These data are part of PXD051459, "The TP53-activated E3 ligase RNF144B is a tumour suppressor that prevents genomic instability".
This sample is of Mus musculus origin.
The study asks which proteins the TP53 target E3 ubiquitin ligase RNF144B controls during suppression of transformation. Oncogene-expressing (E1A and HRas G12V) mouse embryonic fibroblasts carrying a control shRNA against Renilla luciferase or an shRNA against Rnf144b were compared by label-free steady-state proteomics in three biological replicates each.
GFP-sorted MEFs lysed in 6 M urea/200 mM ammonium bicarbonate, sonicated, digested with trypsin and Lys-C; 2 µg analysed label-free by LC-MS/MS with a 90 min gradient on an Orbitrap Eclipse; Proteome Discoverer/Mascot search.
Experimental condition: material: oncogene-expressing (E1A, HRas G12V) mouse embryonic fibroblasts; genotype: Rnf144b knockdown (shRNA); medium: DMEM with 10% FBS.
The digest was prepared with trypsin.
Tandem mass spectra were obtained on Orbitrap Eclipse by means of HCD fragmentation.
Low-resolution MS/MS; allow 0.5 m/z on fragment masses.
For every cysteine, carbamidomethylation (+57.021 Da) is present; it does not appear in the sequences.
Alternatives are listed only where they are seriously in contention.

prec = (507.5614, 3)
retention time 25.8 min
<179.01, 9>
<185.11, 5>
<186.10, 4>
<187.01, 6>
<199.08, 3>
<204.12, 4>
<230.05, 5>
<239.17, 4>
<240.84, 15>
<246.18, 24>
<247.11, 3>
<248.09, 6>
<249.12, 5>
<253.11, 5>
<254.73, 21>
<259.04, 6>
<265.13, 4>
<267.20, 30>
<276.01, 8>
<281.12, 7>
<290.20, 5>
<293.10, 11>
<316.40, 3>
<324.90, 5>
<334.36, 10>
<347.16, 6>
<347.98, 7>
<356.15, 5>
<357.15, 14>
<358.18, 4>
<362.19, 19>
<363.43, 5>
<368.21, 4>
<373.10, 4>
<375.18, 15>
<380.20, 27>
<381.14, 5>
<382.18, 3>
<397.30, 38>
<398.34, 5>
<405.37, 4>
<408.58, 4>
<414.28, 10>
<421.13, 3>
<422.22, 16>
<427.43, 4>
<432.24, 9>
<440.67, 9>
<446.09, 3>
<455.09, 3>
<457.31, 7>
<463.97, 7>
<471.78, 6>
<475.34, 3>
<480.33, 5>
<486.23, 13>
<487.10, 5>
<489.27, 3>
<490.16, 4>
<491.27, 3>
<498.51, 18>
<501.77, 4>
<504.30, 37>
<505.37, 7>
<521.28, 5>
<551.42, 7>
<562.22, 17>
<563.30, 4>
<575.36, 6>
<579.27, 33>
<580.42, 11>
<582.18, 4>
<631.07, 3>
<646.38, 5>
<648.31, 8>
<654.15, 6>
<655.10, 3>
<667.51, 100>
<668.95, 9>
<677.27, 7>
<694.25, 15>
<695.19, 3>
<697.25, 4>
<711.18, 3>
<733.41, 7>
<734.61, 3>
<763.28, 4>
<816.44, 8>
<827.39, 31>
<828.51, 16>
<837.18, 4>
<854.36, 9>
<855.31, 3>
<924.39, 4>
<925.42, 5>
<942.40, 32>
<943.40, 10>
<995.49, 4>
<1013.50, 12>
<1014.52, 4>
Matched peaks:
246.18: y2 +VK
375.18: y3 +E
504.30: y4 +E
667.51: y5 +Y
334.36: y5++
827.39: y6 +C
414.28: y6++
942.40: y7 +N[+0.9840]
1013.50: y8 +A
267.20: b2 +HE
380.20: b3 +L
254.73: b4++ +Q
579.27: b5 +A
694.25: b6 +N[+0.9840]
854.36: b7 +C
357.15: y3-H2O
486.23: y4-H2O
362.19: b3-H2O
239.17: a2
562.22: y9-H2O++ or b5-NH3
381.14: b3 isotope
487.10: y4-H2O isotope
505.37: y4 isotope
580.42: b5 isotope
695.19: b6 isotope
828.51: y6 isotope
855.31: b7 isotope
943.40: y7 isotope
1014.52: y8 isotope
Putative IDs:
#1 HELQAN[+0.9840]CYEEVK | secure
PTMs: deamidation on N6 | Bonds covered: 9 of 11 | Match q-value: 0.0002 | Protein's organism: Mus musculus | Observed mass: 1519.662 Da | Stretches of unproven order: H1-E2, V11-K12